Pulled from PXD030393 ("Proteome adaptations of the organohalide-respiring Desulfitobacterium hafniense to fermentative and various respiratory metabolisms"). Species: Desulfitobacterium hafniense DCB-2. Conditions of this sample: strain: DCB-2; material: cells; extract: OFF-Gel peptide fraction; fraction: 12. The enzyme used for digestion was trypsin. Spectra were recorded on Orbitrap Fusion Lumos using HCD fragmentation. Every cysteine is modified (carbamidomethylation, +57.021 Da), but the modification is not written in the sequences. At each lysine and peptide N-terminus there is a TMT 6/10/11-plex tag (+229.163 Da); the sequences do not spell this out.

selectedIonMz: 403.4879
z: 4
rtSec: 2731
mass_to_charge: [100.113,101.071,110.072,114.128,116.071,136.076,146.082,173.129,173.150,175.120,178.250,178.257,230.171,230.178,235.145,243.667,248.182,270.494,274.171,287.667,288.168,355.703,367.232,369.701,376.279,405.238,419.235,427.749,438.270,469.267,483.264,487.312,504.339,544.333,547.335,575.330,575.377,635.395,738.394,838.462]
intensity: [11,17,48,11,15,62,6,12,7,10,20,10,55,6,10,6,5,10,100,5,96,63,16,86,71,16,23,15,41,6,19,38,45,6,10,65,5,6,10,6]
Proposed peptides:
1. HAHYVQAAQK (prob. 0.99)
Theoretical neutral mass: 1609.9095 Da; Precursor mass error: +8.1 ppm; Bonds covered: 9 of 9; Taxon: Desulfitobacterium hafniense; Precursor neutral mass: 1609.922 Da
Marked peaks: y1 at 376.279 | y2 at 504.339 | y3 at 575.377 | b1 at 367.232 | b2 at 438.270 | b3 at 575.330 | b3^2 at 288.168 | b4 at 738.394 | b4^2 at 369.701 | b5^2 at 419.235 | b6^2 at 483.264 | y2-NH3 at 487.312 | a3 at 547.335 | imm(Q) at 101.071 | imm(H) at 110.072 | imm(Y) at 136.076 | tag ion at 230.171